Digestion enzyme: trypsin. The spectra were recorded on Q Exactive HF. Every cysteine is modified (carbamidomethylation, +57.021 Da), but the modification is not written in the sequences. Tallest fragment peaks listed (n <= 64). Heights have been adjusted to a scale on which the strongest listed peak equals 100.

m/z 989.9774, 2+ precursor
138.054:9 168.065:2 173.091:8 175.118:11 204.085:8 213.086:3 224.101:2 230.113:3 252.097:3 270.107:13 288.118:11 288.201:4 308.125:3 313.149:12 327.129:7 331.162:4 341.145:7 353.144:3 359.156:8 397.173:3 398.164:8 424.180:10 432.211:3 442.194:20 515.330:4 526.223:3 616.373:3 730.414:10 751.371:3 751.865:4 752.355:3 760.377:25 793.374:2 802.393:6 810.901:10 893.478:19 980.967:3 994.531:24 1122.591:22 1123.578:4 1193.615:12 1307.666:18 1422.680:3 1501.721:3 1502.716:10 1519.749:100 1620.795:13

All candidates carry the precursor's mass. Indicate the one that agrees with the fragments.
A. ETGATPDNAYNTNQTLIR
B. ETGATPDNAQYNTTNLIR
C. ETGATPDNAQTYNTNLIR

Chosen: C (ETGATPDNAQTYNTNLIR).

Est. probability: 0.99
Fragment assignments: 175.118 (y1), 288.201 (y2), 515.330 (y4), 616.373 (y5), 730.414 (y6), 893.478 (y7), 994.531 (y8), 1122.591 (y9), 1193.615 (y10), 1307.666 (y11), 1422.680 (y12), 1519.749 (y13), 760.377 (y13^2), 1620.795 (y14), 810.901 (y14^2), 288.118 (b3), 359.156 (b4), 1501.721 (y13-H2O), 1502.716 (y13-NH3), 751.371 (y13-H2O^2), 751.865 (y13-NH3^2), 802.393 (y14-NH3^2), 213.086 (b2-H2O), 270.107 (b3-H2O), 341.145 (b4-H2O), 442.194 (b5-H2O), 331.162 (a4), 980.967 (p-H2O^2), 173.091 (internal-AT), 230.113 (internal-QT), 327.129 (internal-PDN), 398.164 (internal-PDNA), 526.223 (internal-PDNAQ)